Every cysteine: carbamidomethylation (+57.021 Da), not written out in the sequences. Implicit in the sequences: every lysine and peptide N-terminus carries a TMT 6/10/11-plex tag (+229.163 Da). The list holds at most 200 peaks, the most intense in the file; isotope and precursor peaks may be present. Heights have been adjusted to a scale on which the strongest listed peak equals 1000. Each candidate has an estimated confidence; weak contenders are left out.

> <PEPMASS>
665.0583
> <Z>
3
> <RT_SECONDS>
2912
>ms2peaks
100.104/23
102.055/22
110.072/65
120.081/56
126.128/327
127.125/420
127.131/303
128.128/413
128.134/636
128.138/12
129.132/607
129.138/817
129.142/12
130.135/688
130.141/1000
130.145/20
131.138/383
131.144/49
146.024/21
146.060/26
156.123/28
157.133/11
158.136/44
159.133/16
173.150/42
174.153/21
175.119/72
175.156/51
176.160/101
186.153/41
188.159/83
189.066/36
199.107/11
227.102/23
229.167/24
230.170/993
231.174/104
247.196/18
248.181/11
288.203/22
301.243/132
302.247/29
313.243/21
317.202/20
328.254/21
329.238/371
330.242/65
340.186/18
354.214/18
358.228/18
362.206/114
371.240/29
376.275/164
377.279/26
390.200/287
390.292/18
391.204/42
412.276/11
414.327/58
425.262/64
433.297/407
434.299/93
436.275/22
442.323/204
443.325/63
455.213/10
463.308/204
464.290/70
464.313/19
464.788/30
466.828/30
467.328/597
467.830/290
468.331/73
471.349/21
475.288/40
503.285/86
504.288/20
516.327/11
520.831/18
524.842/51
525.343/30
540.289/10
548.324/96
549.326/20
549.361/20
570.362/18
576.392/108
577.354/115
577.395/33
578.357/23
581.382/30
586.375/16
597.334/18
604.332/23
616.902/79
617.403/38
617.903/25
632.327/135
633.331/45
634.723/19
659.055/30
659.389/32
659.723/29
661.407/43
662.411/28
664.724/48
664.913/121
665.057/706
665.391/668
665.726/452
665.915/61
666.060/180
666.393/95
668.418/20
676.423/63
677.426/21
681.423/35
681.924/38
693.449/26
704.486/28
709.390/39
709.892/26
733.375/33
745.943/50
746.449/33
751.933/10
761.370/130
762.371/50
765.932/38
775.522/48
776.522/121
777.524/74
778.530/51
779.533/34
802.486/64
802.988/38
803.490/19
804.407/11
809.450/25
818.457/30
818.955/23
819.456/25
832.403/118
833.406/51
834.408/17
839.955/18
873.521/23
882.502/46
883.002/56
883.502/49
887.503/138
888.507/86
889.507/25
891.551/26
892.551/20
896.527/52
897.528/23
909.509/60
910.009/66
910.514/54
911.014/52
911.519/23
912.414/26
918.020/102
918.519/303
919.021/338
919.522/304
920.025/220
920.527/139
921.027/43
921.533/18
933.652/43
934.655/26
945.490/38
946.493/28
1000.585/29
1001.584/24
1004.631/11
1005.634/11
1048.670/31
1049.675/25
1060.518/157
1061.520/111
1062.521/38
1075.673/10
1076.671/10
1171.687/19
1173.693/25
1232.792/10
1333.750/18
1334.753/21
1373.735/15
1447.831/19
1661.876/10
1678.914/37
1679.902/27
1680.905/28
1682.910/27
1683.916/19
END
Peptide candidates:
* CIEEAIDKLSK - 0.99
Formula: C79[13C]12H156N17[15N]3O26S; Theoretical neutral mass: 1992.1534 Da; Mass error: -0.2 ppm; Bonds covered: 10 of 10; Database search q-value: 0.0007; Precursor neutral mass: 1992.153 Da; Stretches of unproven order: none
Interpreted peaks:
y1 376.275
y2 463.308
y3 576.392
y4 933.652
y4^2+ 467.328
y5 1048.670
y5^2+ 524.842
y6^2+ 581.382
y7 1232.792
y7^2+ 616.902
y8^2+ 681.423
y9^2+ 745.943
y10^2+ 802.486
b1 390.200
b2 503.285
b3 632.327
b4 761.370
b5 832.403
b6 945.490
b7 1060.518
b8^2+ 709.390
b9^2+ 765.932
b10^2+ 809.450
y5-NH3^2+ 516.327
a1 362.206
a2 475.288
a3 604.332
a4 733.375
a5 804.407
precursor-H2O^3+ 659.055
precursor^3+ 665.057
internal-IDK 586.375
imm E 102.055
cleaved tag 230.170
reporter ion 126.128
reporter ion 127.125
reporter ion 127.131
reporter ion 128.128
reporter ion 128.134
reporter ion 128.138
reporter ion 129.132
reporter ion 129.138
reporter ion 129.142
reporter ion 130.135
reporter ion 130.141
reporter ion 130.145
reporter ion 131.138
reporter ion 131.144
cleaved tag isotope 231.174
y1 isotope 377.279
b1 isotope 391.204
y2 isotope 464.313
y4^2+ isotope 467.830
y4^2+ 2nd isotope 468.331
b2 isotope 504.288
y5^2+ isotope 525.343
y3 isotope 577.395
y7^2+ isotope 617.403
y7^2+ 2nd isotope 617.903
b3 isotope 633.331
precursor-H2O^3+ isotope 659.389
precursor-H2O^3+ 2nd isotope 659.723
precursor^3+ isotope 665.391
precursor^3+ 2nd isotope 665.726
precursor^3+ 3rd isotope 666.060
y8^2+ isotope 681.924
b8^2+ isotope 709.892
y9^2+ isotope 746.449
b4 isotope 762.371
y10^2+ isotope 802.988
y10^2+ 2nd isotope 803.490
b5 isotope 833.406
b5 2nd isotope 834.408
y4 isotope 934.655
b6 isotope 946.493
y5 isotope 1049.675
b7 isotope 1061.520
b7 2nd isotope 1062.521

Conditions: This sample is of Mus musculus origin. Recorded for this sample: strain: C57BL/6 background; material: tibialis anterior muscle; health: mixed: healthy and Duchenne muscular dystrophy models; multiplexed genotypes: wild type, mdx, mdx52 (3 mice each); fraction: IEF fraction 63. Peptides were generated by digestion with trypsin. Acquisition: HCD on Q Exactive.